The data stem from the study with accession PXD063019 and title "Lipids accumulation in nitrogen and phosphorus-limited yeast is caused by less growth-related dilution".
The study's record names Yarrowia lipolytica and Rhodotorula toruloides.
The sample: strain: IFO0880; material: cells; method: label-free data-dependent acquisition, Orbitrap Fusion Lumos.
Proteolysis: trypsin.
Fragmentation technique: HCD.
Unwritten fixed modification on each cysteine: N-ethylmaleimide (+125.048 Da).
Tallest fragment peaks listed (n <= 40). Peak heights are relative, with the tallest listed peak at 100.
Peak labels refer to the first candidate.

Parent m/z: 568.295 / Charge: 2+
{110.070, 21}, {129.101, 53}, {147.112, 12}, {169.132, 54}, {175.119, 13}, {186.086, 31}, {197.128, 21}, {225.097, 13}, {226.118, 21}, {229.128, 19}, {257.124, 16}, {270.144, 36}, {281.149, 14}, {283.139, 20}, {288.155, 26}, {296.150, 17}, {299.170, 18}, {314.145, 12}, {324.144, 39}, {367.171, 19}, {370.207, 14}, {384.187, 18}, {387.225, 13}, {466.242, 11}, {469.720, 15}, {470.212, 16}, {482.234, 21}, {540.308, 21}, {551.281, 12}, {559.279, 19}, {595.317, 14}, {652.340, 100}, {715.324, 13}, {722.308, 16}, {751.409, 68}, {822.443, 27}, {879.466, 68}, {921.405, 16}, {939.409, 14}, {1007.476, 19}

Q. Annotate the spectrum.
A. 652.340 (y6) | 751.409 (y7) | 879.466 (y9) | 186.086 (b3) | 822.443 (y8) | 482.234 (y4) | 229.128 (a4) | 367.171 (b6-18) | 299.170 (int(AGAV)) | 257.124 (b4) | 595.317 (y5) | 175.119 (y1) | 314.145 (b5) | 466.242 (b7-18)

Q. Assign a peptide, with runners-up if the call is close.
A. GAGAGAVGLGSYR
Confidence in the match: 99%

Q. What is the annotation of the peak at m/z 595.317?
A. Assignment for m/z 595.317: y5, i.e. the last 5 residues (LGSYR), charge 1+.

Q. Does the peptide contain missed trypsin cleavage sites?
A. Missed cleavages: none.